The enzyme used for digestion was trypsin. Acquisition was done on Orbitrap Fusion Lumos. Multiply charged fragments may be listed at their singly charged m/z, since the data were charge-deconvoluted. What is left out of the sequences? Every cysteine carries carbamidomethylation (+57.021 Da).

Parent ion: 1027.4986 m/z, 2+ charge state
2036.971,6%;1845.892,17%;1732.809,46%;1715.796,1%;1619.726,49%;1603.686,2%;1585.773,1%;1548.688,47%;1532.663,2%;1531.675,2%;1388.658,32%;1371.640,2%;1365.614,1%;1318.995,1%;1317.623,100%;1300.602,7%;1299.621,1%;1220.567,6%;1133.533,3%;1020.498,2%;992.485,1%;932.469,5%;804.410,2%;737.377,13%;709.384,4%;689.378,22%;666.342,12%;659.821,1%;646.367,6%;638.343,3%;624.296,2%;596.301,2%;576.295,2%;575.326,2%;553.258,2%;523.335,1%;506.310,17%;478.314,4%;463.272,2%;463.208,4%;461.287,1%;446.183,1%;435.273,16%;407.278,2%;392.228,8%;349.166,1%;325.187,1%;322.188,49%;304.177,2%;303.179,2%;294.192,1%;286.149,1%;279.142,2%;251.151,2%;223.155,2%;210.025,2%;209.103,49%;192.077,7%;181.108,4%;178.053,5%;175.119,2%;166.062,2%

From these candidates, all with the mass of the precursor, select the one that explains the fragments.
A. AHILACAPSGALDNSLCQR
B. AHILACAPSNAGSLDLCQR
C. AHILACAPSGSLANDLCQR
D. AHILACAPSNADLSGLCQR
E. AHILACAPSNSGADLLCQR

E, i.e. AHILACAPSNSGADLLCQR. Matched fragment ions of the b and y series: 18 for A, 19 for B, 18 for C, 18 for D and 22 for E.

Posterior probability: 0.99
Peak annotations: 175.119 y1+; 303.179 y2+; 463.208 y3+; 576.295 y4+; 689.378 y5+; 804.410 y6+; 932.469 y8+; 1133.533 y10+; 1220.567 y11+; 1317.623 y12+; 1388.658 y13+; 1548.688 y14+; 1619.726 y15+; 1732.809 y16+; 1845.892 y17+; 209.103 b2+; 322.188 b3+; 435.273 b4+; 506.310 b5+; 666.342 b6+; 737.377 b7+; 1365.614 b14+; 286.149 y2-NH3+; 446.183 y3-NH3+; 1299.621 y12-H2O+; 1300.602 y12-NH3+; 1371.640 y13-NH3+; 1531.675 y14-NH3+; 1715.796 y16-NH3+; 304.177 b3-H2O+; 553.258 b11-NH3++; 181.108 a2+; 294.192 a3+; 407.278 a4+; 478.314 a5+; 638.343 a6+; 709.384 a7+; 223.155 HI-CO internal; 251.151 HI internal